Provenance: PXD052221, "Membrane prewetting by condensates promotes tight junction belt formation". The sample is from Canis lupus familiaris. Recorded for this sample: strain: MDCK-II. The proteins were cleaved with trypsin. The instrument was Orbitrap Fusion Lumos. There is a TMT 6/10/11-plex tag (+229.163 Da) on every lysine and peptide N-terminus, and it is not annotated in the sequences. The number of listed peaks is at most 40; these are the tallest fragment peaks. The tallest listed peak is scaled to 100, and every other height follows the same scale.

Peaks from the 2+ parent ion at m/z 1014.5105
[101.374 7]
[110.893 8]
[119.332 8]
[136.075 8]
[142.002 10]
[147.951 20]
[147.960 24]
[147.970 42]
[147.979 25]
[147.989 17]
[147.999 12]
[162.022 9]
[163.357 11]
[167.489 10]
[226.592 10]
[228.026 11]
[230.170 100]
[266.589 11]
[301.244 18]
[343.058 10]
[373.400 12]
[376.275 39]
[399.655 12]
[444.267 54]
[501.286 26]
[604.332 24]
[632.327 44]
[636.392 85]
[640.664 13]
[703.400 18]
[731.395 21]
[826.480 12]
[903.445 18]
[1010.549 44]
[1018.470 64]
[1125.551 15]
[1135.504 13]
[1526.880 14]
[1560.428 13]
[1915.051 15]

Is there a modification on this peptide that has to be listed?
No modifications to list.

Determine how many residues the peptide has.
Length: 14 residues.

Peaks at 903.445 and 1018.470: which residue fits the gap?
The difference is 115.025, which corresponds to aspartate (D), residue mass 115.027.

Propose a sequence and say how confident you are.
VDGMVGDDPYNPYK - 99%

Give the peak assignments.
| m/z | ion |
|---|---|
| 376.275 | y1 |
| 636.392 | y3 |
| 1010.549 | y6 |
| 444.267 | b2 |
| 501.286 | b3 |
| 632.327 | b4 |
| 731.395 | b5 |
| 903.445 | b7 |
| 1018.470 | b8 |
| 301.244 | a1 |
| 604.332 | a4 |
| 703.400 | a5 |
| 136.075 | imm. Y |
| 230.170 | whole tag |

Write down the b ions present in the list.
b2, b3, b4, b5, b7 and b8.

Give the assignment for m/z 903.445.
The ion b7 accounts for m/z 903.445: the first 7 residues (VDGMVGD), charge 1+.

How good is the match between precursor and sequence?
m/z calculated: 1014.5111. Resulting error: -0.6 ppm.

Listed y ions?
y1, y3 and y6.